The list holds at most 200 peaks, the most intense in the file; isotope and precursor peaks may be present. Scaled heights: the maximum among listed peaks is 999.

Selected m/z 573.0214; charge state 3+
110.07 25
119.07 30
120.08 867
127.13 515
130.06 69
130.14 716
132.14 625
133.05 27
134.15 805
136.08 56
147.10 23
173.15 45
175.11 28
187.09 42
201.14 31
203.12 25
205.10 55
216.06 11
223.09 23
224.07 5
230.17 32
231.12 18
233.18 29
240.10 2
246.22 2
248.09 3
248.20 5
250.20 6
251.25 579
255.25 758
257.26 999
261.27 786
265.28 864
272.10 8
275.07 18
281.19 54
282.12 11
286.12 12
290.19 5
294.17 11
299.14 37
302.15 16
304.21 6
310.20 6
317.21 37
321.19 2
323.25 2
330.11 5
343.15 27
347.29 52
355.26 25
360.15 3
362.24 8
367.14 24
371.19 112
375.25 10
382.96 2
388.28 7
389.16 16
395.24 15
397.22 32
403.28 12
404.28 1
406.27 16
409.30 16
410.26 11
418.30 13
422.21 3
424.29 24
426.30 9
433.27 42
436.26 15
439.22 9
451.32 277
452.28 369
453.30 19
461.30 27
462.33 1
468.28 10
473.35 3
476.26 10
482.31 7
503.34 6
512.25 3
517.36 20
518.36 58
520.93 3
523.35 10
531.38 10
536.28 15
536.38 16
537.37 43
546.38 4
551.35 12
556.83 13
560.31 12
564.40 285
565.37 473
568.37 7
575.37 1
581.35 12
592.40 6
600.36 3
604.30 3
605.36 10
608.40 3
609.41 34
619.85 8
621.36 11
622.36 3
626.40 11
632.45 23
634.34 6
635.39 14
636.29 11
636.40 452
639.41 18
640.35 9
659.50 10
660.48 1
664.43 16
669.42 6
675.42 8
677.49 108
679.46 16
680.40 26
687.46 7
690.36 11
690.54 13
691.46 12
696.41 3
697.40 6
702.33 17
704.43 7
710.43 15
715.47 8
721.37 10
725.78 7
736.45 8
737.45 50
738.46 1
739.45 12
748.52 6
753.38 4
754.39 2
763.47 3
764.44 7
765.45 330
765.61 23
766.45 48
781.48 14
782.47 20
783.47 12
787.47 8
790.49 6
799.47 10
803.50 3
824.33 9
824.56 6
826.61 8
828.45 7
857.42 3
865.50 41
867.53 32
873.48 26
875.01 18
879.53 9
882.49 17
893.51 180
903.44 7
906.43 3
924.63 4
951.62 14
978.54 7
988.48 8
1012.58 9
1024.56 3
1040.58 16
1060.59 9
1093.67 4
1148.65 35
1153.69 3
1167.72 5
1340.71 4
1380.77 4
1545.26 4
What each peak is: [(451.32, "y1 +K[+304.2071]"), (564.40, "y2 +L"), (677.49, "y3 +L"), (824.56, "y4 +F"), (452.28, "b1 +[+304.2071]-F"), (565.37, "b2 +L"), (636.40, "b3 +A"), (765.45, "b4 +E"), (893.51, "b5 +Q"), (1040.58, "b6 +F"), (424.29, "a1"), (537.37, "a2"), (608.40, "a3"), (737.45, "a4"), (1012.58, "a6"), (120.08, "imm(F)"), (127.13, "reporter"), (130.14, "reporter"), (132.14, "reporter"), (134.15, "reporter"), (738.46, "a4 13C"), (766.45, "b4 13C")]
Suggested sequence: [+304.2071]-FLAEQFLLK[+304.2071] - very strong, 99%
Elemental formula: C71[13C]14H135N13[15N]4O19
Theoretical neutral mass: 1716.0471 Da
Precursor mass error: -2.8 ppm
Matched intensity: 49%
Bond coverage: 8 of 8
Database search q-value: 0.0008
Neutral mass: 1716.042 Da

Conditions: The specimen is from Cricetulus griseus. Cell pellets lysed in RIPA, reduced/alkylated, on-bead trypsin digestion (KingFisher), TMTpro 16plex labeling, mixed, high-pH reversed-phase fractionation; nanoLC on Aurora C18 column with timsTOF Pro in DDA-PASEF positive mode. Proteins were subjected to digestion with trypsin. The instrument was timsTOF Pro.